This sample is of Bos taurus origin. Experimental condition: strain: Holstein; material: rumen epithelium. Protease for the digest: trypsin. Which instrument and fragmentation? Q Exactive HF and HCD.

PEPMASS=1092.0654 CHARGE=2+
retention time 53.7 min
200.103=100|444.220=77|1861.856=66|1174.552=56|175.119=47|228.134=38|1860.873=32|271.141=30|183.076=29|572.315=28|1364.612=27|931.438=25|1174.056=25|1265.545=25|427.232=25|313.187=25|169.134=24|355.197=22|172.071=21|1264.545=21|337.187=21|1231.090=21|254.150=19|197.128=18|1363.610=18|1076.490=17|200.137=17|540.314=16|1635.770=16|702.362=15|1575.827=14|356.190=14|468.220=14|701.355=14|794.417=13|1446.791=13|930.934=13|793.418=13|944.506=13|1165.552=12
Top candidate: LEDHLEGIINIFHQYSVR
How sure: tentative, 60%
Precursor neutral mass: 2182.116 Da
Identified fragments: 175.119 = y1+ | 1446.791 = y12+ | 1575.827 = y13+